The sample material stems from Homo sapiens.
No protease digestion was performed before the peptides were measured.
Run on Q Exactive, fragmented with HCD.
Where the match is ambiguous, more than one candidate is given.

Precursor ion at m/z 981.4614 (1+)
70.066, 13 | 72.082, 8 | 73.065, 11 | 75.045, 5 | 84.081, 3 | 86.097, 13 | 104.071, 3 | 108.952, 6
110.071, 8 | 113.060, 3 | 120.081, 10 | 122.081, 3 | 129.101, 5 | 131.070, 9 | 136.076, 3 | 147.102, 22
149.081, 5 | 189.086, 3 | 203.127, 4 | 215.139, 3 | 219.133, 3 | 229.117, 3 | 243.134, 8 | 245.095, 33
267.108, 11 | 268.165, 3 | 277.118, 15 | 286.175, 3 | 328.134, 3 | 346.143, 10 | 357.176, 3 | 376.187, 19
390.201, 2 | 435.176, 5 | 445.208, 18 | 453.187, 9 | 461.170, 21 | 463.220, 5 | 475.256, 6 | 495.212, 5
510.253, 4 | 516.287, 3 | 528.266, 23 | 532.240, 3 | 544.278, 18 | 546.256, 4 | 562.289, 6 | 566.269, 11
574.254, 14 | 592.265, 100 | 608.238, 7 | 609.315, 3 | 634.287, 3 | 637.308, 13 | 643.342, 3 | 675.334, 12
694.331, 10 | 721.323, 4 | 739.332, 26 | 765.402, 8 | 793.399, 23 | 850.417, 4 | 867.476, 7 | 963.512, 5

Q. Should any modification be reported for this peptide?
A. Yes, the peptide bears oxidation on M5.

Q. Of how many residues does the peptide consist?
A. Residue count: 8.

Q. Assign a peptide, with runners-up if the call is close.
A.
1) LEFPM(ox)TDL [99%]

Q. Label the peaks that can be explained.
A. 592.265 y5, 739.332 y6, 528.266 y5-64, 461.170 int PM(ox)TD, 574.254 y5-18, 86.097 immonium L/I, 70.066 immonium P, 675.334 y6-64, 346.143 int PM(ox)T, 120.081 immonium F, 243.134 b2, 495.212 y4, 721.323 y6-18, 634.287 b5, 215.139 a2, 328.134 int PM(ox)T-18, 229.117 y2-18, 390.201 b3